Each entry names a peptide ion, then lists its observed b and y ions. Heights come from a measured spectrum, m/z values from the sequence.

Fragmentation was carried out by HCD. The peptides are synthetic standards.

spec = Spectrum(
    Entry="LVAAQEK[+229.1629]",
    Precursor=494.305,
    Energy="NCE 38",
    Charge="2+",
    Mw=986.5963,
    msms=[
    (213.16, 48, "b2"),
    (284.20, 20, "b3"),
    (355.23, 3, "b4"),
    (376.28, 100, "y1"),
    (505.32, 46, "y2"),
    (633.38, 28, "y3"),
    (704.41, 25, "y4"),
    (775.45, 41, "y5")
]
)

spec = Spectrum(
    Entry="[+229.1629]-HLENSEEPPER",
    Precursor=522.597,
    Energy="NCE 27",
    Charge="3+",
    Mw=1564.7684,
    msms=[
    (175.12, 5, "y1"),
    (240.66, 3, "b2++"),
    (249.64, 39, "y4++"),
    (304.16, 1, "y2"),
    (305.18, 25, "b3++"),
    (362.20, 37, "b4++"),
    (367.23, 14, "b1"),
    (401.21, 11, "y3"),
    (405.72, 27, "b5++"),
    (422.20, 2, "y7++"),
    (470.24, 36, "b6++"),
    (479.22, 2, "y8++"),
    (480.31, 10, "b2"),
    (498.27, 100, "y4"),
    (534.76, 40, "b7++"),
    (583.29, 2, "b8++"),
    (609.36, 17, "b3"),
    (627.31, 30, "y5"),
    (723.40, 10, "b4"),
    (756.35, 13, "y6"),
    (810.43, 4, "b5"),
    (843.38, 9, "y7"),
    (939.47, 5, "b6"),
    (957.43, 6, "y8"),
    (1068.52, 6, "b7")
]
)

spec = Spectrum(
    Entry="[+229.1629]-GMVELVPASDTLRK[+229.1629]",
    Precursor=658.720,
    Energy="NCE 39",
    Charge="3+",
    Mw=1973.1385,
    msms=[
    (266.69, 2, "y2++"),
    (287.19, 18, "b1"),
    (323.23, 7, "y3++"),
    (373.76, 89, "y4++"),
    (376.28, 48, "y1"),
    (418.23, 34, "b2"),
    (431.27, 4, "y5++"),
    (510.31, 3, "y7++"),
    (517.30, 30, "b3"),
    (558.83, 65, "y8++"),
    (608.37, 14, "y9++"),
    (646.34, 100, "b4"),
    (664.91, 16, "y10++"),
    (729.43, 13, "y11++"),
    (746.51, 11, "y4"),
    (759.43, 83, "b5"),
    (778.96, 11, "y12++"),
    (799.94, 7, "b13++"),
    (858.50, 45, "b6"),
    (948.57, 5, "y6"),
    (1019.60, 5, "y7"),
    (1116.66, 48, "y8"),
    (1215.73, 7, "y9"),
    (1228.64, 6, "b10"),
    (1328.81, 4, "y10"),
    (1457.85, 3, "y11")
]
)

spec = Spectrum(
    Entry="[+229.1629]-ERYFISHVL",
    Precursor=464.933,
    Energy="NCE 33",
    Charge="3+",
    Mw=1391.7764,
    msms=[
    (132.10, 8, "y1"),
    (231.17, 11, "y2"),
    (258.16, 4, "b2++"),
    (339.69, 1, "b3++"),
    (413.23, 4, "b4++"),
    (455.26, 2, "y4"),
    (469.77, 10, "b5++"),
    (513.28, 92, "b6++"),
    (581.81, 100, "b7++"),
    (631.35, 3, "b8++"),
    (825.45, 1, "b4"),
    (938.53, 2, "b5"),
    (1025.56, 14, "b6")
]
)

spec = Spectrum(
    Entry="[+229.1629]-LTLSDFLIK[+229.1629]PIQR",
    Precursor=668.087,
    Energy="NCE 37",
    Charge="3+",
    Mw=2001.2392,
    msms=[
    (175.12, 39, "y1"),
    (303.18, 5, "y2"),
    (343.25, 26, "b1"),
    (435.79, 10, "y5++"),
    (444.30, 17, "b2"),
    (492.33, 11, "y6++"),
    (513.31, 46, "y4"),
    (548.87, 9, "y7++"),
    (557.39, 12, "b3"),
    (622.41, 100, "y8++"),
    (644.42, 7, "b4"),
    (679.92, 5, "y9++"),
    (723.44, 12, "y10++"),
    (745.47, 63, "b9++"),
    (759.45, 82, "b5"),
    (779.98, 11, "y11++"),
    (794.00, 2, "b10++"),
    (830.50, 31, "y12++"),
    (850.54, 8, "b11++"),
    (870.57, 20, "y5"),
    (906.51, 28, "b6"),
    (914.57, 20, "b12++"),
    (983.66, 16, "y6"),
    (1019.60, 17, "b7"),
    (1096.74, 6, "y7"),
    (1132.68, 8, "b8"),
    (1243.81, 4, "y8"),
    (1358.84, 3, "y9"),
    (1445.87, 5, "y10"),
    (1558.95, 1, "y11")
]
)

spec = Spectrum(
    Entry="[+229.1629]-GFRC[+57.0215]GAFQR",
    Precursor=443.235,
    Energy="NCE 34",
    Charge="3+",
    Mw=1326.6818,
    msms=[
    (175.12, 100, "y1"),
    (287.19, 15, "b1"),
    (295.68, 30, "b3++"),
    (303.18, 14, "y2"),
    (369.67, 6, "y6++"),
    (375.70, 9, "b4++"),
    (404.21, 14, "b5++"),
    (434.26, 26, "b2"),
    (439.73, 51, "b6++"),
    (450.25, 64, "y3"),
    (513.26, 75, "b7++"),
    (521.28, 30, "y4"),
    (577.29, 56, "b8++"),
    (578.30, 66, "y5"),
    (738.34, 24, "y6")
]
)

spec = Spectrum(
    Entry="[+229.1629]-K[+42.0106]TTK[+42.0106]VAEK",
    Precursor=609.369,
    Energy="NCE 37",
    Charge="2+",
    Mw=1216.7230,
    msms=[
    (147.11, 50, "y1"),
    (276.16, 29, "y2"),
    (347.19, 43, "y3"),
    (386.74, 20, "b4++"),
    (400.28, 19, "b1"),
    (436.28, 8, "b5++"),
    (446.26, 11, "y4"),
    (501.32, 8, "b2"),
    (602.37, 21, "b3"),
    (772.48, 100, "b4"),
    (818.46, 5, "y7"),
    (871.55, 58, "b5"),
    (942.58, 39, "b6"),
    (1071.62, 19, "b7")
]
)

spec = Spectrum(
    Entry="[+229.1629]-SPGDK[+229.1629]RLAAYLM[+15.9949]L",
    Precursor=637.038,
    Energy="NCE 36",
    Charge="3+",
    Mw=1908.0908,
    msms=[
    (132.10, 13, "y1"),
    (279.14, 21, "y2"),
    (317.20, 36, "b1"),
    (392.22, 3, "y3"),
    (471.28, 2, "b3"),
    (472.28, 2, "b5++"),
    (550.33, 8, "b6++"),
    (586.30, 100, "b4"),
    (606.88, 3, "b7++"),
    (642.40, 8, "b8++"),
    (662.40, 34, "y9++"),
    (677.91, 19, "b9++"),
    (759.45, 56, "b10++"),
    (796.96, 6, "y12++"),
    (815.99, 44, "b11++"),
    (889.51, 4, "b12++")
]
)

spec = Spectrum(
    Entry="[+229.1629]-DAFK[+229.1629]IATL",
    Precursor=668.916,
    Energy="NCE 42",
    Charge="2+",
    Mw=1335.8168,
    msms=[
    (132.10, 2, "y1"),
    (233.15, 8, "y2"),
    (345.20, 86, "b1"),
    (416.23, 58, "b2"),
    (460.78, 100, "b4++"),
    (517.33, 62, "b5++"),
    (552.84, 53, "b6++"),
    (563.30, 53, "b3"),
    (603.37, 14, "b7++"),
    (774.53, 11, "y5"),
    (920.56, 6, "b4"),
    (921.60, 9, "y6"),
    (992.63, 12, "y7"),
    (1033.64, 2, "b5")
]
)

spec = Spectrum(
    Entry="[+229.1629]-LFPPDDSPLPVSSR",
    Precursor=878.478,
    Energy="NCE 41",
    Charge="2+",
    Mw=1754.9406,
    msms=[
    (175.12, 14, "y1"),
    (262.15, 4, "y2"),
    (343.25, 100, "b1"),
    (349.18, 5, "y3"),
    (448.25, 2, "y4"),
    (490.32, 49, "b2"),
    (545.30, 18, "y5"),
    (585.29, 1, "y11++"),
    (587.38, 2, "b3"),
    (633.82, 4, "y12++"),
    (658.39, 2, "y6"),
    (755.44, 17, "y7"),
    (799.46, 3, "b5"),
    (842.47, 67, "y8"),
    (914.48, 6, "b6"),
    (957.50, 21, "y9"),
    (1001.51, 5, "b7"),
    (1072.53, 6, "y10"),
    (1169.58, 10, "y11"),
    (1211.65, 1, "b9"),
    (1266.63, 17, "y12"),
    (1413.70, 4, "y13")
]
)

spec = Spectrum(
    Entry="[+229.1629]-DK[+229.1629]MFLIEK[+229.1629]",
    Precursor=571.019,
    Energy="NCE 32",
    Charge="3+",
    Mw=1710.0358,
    msms=[
    (345.20, 23, "b1"),
    (351.73, 22, "b2++"),
    (376.28, 31, "y1"),
    (417.25, 29, "b3++"),
    (490.79, 84, "b4++"),
    (505.32, 59, "y2"),
    (547.33, 100, "b5++"),
    (603.87, 54, "b6++"),
    (618.40, 59, "y3"),
    (668.39, 31, "b7++"),
    (683.93, 41, "y7++"),
    (731.49, 36, "y4"),
    (833.50, 6, "b3"),
    (878.55, 20, "y5"),
    (980.56, 6, "b4"),
    (1009.60, 9, "y6"),
    (1093.65, 8, "b5"),
    (1206.73, 7, "b6")
]
)